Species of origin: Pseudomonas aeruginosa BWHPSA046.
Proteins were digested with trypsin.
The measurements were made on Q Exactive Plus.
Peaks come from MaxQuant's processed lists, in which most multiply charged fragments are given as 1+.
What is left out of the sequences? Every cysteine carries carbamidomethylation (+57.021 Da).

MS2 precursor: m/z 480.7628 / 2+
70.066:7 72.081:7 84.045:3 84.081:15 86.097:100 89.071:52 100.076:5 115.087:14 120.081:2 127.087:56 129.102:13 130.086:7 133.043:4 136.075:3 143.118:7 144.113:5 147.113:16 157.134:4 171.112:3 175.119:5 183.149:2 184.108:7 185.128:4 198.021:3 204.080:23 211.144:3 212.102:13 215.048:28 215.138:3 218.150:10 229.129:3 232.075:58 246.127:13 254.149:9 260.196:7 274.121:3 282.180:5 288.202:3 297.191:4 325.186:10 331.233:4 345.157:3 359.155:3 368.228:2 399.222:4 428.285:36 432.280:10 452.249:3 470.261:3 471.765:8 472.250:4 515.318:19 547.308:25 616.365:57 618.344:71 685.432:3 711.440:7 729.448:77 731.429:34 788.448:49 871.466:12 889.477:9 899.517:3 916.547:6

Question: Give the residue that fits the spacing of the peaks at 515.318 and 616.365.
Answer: The step is 101.047; threonine (T) has residue mass 101.048 and matches it.

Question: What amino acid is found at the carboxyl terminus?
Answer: Lysine, symbol K.

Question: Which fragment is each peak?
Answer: [(147.113, "y1+"), (218.150, "y2+"), (331.233, "y3+"), (428.285, "y4+"), (515.318, "y5+"), (616.365, "y6+"), (729.448, "y7+"), (889.477, "y8+"), (232.075, "b2+"), (345.157, "b3+"), (129.102, "y1-H2O+"), (130.086, "y1-NH3+"), (711.440, "y7-H2O+"), (871.466, "y8-H2O+"), (204.080, "a2+"), (472.250, "p-NH3++"), (157.134, "internal-LA-CO"), (183.149, "internal-PL-CO"), (185.128, "internal-LA"), (211.144, "internal-PL"), (215.138, "internal-LT"), (246.127, "internal-CL-CO"), (274.121, "internal-CL"), (282.180, "internal-PLA"), (399.222, "internal-LTSP"), (70.066, "immonium P"), (84.081, "immonium K-NH3"), (86.097, "immonium L/I"), (133.043, "immonium C(cam)")]

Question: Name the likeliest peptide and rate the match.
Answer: ACLTSPLAK
Estimated confidence: 99%
Competing matches: none in contention

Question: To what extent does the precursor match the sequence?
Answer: Using the theoretical m/z of 480.7628, one obtains an error of 0.0 ppm.

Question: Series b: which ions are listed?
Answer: b2 and b3.

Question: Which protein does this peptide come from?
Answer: Succinate dehydrogenase cytochrome b556 subunit (sdhC, A0A0A8RQD1), residues 63 to 71.